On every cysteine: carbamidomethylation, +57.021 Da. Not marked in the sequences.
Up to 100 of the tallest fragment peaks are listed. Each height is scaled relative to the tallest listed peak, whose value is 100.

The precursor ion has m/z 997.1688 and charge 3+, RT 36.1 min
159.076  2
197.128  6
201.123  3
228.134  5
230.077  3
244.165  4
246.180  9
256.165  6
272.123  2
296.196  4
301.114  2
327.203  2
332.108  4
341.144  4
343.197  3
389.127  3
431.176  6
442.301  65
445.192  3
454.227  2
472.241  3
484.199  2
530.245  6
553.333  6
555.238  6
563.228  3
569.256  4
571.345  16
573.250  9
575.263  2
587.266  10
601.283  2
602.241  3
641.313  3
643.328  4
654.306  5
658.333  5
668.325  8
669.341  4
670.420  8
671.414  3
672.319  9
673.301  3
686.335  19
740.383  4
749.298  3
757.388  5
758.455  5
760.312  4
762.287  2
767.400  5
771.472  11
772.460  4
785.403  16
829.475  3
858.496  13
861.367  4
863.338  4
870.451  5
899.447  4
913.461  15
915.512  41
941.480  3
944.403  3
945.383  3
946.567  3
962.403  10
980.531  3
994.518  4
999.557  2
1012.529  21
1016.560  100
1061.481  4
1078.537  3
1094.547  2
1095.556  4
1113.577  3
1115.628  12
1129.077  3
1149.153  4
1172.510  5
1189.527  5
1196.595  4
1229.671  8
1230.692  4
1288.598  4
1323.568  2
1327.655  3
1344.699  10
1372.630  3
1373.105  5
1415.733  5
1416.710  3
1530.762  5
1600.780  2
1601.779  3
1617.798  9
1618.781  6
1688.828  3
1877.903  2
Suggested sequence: AAISEDVVQVTTSASDADNVTGSTVEPVVK
Posterior probability: 99%
Chemical formula: C125H209N33O51
Share of listed intensity explained: 66%
Neutral mass: 2988.485 Da
Annotation: 246.180 is y2 | 442.301 is y4 | 571.345 is y5 | 858.496 is y8 | 915.512 is y9 | 1016.560 is y10 | 1115.628 is y11 | 1229.671 is y12 | 1344.699 is y13 | 1415.733 is y14 | 1530.762 is y15 | 1617.798 is y16 | 1688.828 is y17 | 256.165 is b3 | 343.197 is b4 | 472.241 is b5 | 587.266 is b6 | 686.335 is b7 | 785.403 is b8 | 913.461 is b9 | 1012.529 is b10 | 1113.577 is b11 | 553.333 is y5-H2O | 1600.780 is y16-NH3 | 454.227 is b5-H2O | 569.256 is b6-H2O | 668.325 is b7-H2O | 994.518 is b10-H2O | 1095.556 is b11-H2O | 159.076 is internal-SA | 197.128 is internal-PV | 201.123 is internal-IS | 228.134 is internal-VQ | 230.077 is internal-DN | 296.196 is internal-PVV | 301.114 is internal-ADN | 327.203 is internal-VVQ | 332.108 is internal-SED | 389.127 is internal-SDAD | 431.176 is internal-SEDV | 445.192 is internal-ISED | 1601.779 is y16-NH3 13C

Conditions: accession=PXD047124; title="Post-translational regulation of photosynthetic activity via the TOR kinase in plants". The sample was taken from Nicotiana benthamiana. The sample: material: leaf; treatment: biotin labelling; extract: streptavidin enrichment of biotinylated proteins. Proteins were subjected to digestion with trypsin. Instrument: Q Exactive, HCD.